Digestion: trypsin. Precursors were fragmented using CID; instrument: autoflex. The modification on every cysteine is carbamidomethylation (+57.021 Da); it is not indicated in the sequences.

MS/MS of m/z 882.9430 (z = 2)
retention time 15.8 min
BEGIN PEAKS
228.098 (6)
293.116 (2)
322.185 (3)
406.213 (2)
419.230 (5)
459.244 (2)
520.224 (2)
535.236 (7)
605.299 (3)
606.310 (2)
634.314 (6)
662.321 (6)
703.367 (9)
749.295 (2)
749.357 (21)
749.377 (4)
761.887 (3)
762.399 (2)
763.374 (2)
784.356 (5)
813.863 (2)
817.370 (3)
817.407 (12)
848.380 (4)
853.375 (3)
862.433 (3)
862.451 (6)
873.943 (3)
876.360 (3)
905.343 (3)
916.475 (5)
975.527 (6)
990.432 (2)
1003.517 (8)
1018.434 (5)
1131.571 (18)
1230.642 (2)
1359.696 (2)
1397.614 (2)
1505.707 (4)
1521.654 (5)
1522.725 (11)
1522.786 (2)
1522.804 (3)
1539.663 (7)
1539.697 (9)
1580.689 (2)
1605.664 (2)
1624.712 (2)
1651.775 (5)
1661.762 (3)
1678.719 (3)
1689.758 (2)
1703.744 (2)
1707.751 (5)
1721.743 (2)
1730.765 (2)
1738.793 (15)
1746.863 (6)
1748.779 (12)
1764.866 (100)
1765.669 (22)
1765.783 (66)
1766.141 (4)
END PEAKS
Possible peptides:
  IEYEVQSVNPFHFR - high, 99%
PTMs: none | Calculated monoisotopic mass: 1763.8631 Da | Mass error: +4.7 ppm | Bonds covered: 12 of 13 | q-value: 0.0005 | Measured neutral mass: 1763.871 Da | Order taken from the database: F13-R14
What each peak is: 322.19 y2; 459.24 y3; 606.31 y4; 703.37 y5; 817.41 y6; 916.48 y7; 1003.52 y8; 1131.57 y9; 1230.64 y10; 1359.70 y11; 1522.73 y12; 761.89 y12 2+; 1651.78 y13; 535.24 b4; 634.31 b5; 1505.71 y12-NH3; 873.94 parent-H2O 2+; 1764.87 parent